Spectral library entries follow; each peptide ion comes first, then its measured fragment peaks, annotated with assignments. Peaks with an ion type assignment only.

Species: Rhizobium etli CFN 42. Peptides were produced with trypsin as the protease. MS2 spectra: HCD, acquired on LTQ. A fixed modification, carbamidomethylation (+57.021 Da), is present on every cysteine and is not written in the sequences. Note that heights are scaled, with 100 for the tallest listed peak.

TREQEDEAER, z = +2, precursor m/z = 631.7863
112.088 3 "Imm-R-NH3"
158.093 9 "y1-NH3"
175.120 65 "y1"
201.088 2 "int(EA)"
241.131 27 "b2-NH3"
258.157 11 "b2"
287.137 10 "y2-NH3"
304.163 5 "y2"
358.175 4 "y3-NH3"
370.174 5 "b3-NH3"
375.201 33 "y3"
387.201 8 "b3"
444.691 3 "b7 2+"
486.234 6 "y4-H2O"
498.234 2 "b4-NH3"
504.244 83 "y4"
515.261 5 "b4"
572.748 9 "y9-NH3 2+"
581.262 7 "y9 2+"
601.257 4 "y5-H2O"
616.309 3 "a5"
619.271 20 "y5"
622.781 18 "prec-H2O 2+"
623.277 28 "prec-NH3 2+"
644.304 17 "b5"
730.306 3 "y6-H2O"
748.314 13 "y6"
759.330 100 "b6"
858.362 3 "y7-H2O"
859.345 4 "y7-NH3"
876.372 21 "y7"
888.374 45 "b7"
931.414 4 "a8"
959.412 25 "b8"
987.406 10 "y8-H2O"
1005.417 51 "y8"
1060.459 15 "a9"
1088.454 69 "b9"
Assignment confidence: confident

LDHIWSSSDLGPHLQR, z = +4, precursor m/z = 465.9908
110.072 50 "Imm-H"
159.092 71 "Imm-W"
175.120 68 "y1"
201.124 28 "a2"
253.094 39 "int(DH)"
277.165 25 "y4 2+"
290.099 15 "int(SSD)"
303.179 30 "y2"
325.692 46 "y5 2+"
333.175 15 "b5 2+"
354.202 79 "y6 2+"
366.179 100 "b3"
410.744 79 "y7 2+"
416.263 66 "y3"
468.258 41 "y8 2+"
479.263 34 "b4"
511.774 47 "y9 2+"
552.258 18 "int(DHIW)"
553.323 24 "y4"
555.291 26 "y10 2+"
598.808 18 "y11 2+"
650.376 57 "y5"
665.339 15 "b5"
707.397 89 "y6"
752.382 19 "b6"
820.482 20 "y7"
Assignment confidence: confident

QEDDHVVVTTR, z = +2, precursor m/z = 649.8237
110.072 7 "Imm-H"
158.093 1 "y1-NH3"
175.120 13 "y1"
230.114 5 "a2"
237.136 1 "int(HV)"
240.099 4 "b2-H2O"
241.083 3 "b2-NH3"
253.094 1 "int(DH)"
258.109 4 "b2"
259.141 1 "y2-NH3"
276.168 3 "y2"
355.127 4 "b3-H2O"
360.190 1 "y3-NH3"
368.122 1 "int(DDH)"
377.216 15 "y3"
406.245 9 "y7 2+"
463.759 5 "y8 2+"
470.153 11 "b4-H2O"
476.285 20 "y4"
521.271 5 "y9 2+"
575.353 44 "y5"
576.787 3 "y10-H2O 2+"
585.796 2 "y10 2+"
607.213 3 "b5-H2O"
608.197 19 "b5-NH3"
625.226 4 "b5"
640.817 66 "prec-H2O 2+"
641.313 100 "prec-NH3 2+"
674.423 25 "y6"
696.298 3 "a6"
706.282 3 "b6-H2O"
707.266 10 "b6-NH3"
724.295 4 "b6"
805.357 3 "b7-H2O"
806.331 10 "b7-NH3"
811.481 19 "y7"
823.364 2 "b7"
905.405 4 "b8-NH3"
926.507 7 "y8"
1041.535 15 "y9"
1170.578 3 "y10"
Assignment confidence: confident

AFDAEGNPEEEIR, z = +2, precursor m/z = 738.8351
120.081 23 "Imm-F"
175.120 21 "y1"
191.119 41 "a2"
219.114 12 "b2"
288.204 11 "y2"
334.141 48 "b3"
405.179 9 "b4"
546.291 7 "y4"
772.387 100 "y6"
886.428 19 "y7"
943.451 76 "y8"
1072.494 35 "y9"
1143.532 26 "y10"
1258.559 35 "y11"
Assignment confidence: confident

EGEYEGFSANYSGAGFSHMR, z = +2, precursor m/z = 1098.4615
120.081 7 "Imm-F"
136.076 41 "Imm-Y"
169.061 9 "b2-H2O"
175.120 18 "y1"
187.072 15 "b2"
265.119 3 "int(EY-CO)"
275.104 4 "int(EY-H2O)"
293.115 32 "int(EY)"
298.105 26 "b3-H2O"
306.161 15 "y2"
316.115 35 "b3"
334.142 3 "int(EGF)"
350.136 26 "int(GEY)"
443.220 17 "y3"
451.186 4 "a4"
461.167 15 "b4-H2O"
479.181 12 "b4"
530.252 24 "y4"
590.212 8 "b5-H2O"
608.223 3 "b5"
647.234 10 "b6-H2O"
665.249 3 "b6"
677.320 8 "y5"
734.344 33 "y6"
794.304 3 "b7-H2O"
805.380 13 "y7"
862.402 47 "y8"
932.403 4 "y9-NH3"
940.904 4 "y17 2+"
949.434 87 "y9"
1084.417 3 "b10"
1095.476 3 "y10-NH3"
1112.498 50 "y10"
1209.511 8 "y11-NH3"
1226.542 67 "y11"
1280.561 8 "y12-NH3"
1297.583 49 "y12"
1367.596 10 "y13-NH3"
1384.611 100 "y13"
1531.685 17 "y14"
1571.677 9 "y15-NH3"
1588.700 49 "y15"
1717.744 12 "y16"
1718.743 16 "y16 iso1"
Assignment confidence: confident